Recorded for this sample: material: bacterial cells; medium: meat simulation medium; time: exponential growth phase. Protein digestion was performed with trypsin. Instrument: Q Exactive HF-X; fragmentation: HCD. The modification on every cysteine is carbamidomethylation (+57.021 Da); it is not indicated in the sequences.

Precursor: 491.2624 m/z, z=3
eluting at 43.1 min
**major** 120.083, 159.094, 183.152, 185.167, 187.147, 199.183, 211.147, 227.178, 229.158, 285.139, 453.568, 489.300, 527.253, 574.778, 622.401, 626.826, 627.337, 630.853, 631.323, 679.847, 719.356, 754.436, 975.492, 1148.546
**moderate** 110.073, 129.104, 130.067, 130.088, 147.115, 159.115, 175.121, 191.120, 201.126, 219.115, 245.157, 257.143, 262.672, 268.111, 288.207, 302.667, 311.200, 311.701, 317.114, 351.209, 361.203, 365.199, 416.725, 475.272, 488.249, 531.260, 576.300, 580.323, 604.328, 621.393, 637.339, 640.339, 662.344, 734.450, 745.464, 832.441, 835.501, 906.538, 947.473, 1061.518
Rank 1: IPISNDLDDWRK
ID confidence: confident
Error: +12.7 ppm | Intensity explained: 46% | Backbone bonds with an ion: 10 of 11 | Species: Carnobacterium divergens | Observed mass: 1470.765 Da
Fragment assignments: y1-H2O (129.10) | y1-NH3 (130.09) | y1 (147.12) | imm(W) (159.09) | a2 (183.15) | b2 (211.15) | y3²⁺ (245.16) | y4²⁺ (302.67) | SND internal (317.11) | y6²⁺ (416.73) | y11³⁺ (453.57) | y3 (489.30) | PISND internal (527.25) | y8²⁺ (531.26) | y9²⁺ (574.78) | y4 (604.33) | y10²⁺ (631.32) | b6 (640.34) | y11²⁺ (679.85) | y5 (719.36) | y6 (832.44) | y7 (947.47) | y8 (1061.52) | y9 (1148.55)